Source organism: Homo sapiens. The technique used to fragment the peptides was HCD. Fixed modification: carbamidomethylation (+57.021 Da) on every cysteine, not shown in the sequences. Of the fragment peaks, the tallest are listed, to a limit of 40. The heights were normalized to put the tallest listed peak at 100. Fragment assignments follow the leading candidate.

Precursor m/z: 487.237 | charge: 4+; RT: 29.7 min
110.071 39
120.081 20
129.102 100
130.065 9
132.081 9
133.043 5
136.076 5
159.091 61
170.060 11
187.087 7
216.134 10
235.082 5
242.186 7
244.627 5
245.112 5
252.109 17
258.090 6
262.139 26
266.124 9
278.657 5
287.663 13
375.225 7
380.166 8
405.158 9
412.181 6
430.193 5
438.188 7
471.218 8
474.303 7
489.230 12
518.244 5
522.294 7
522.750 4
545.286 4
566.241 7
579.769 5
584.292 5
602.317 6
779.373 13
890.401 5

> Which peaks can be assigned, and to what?
m/z 262.139: y(2)
m/z 375.225: y(3)
m/z 522.294: y(4)
m/z 779.373: y(6)
m/z 522.750: y(8)^2
m/z 579.769: y(9)^2
m/z 216.134: b(2)
m/z 489.230: b(5)
m/z 602.317: b(6)
m/z 584.292: b(10)^2
m/z 245.112: y(2)-NH3
m/z 890.401: y(7)-NH3
m/z 471.218: b(5)-H2O
m/z 242.186: int(LK)
m/z 252.109: int(NH)
m/z 258.090: int(PC)
m/z 266.124: int(HQ)
m/z 380.166: int(NHQ)
m/z 405.158: int(PCF)
m/z 438.188: int(WNH)
m/z 518.244: int(PCFL)
m/z 110.071: imm. H
m/z 120.081: imm. F
m/z 133.043: imm. C(cam)
m/z 159.091: imm. W

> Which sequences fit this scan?
SKEGSIWNHQPCFLKD, 0.99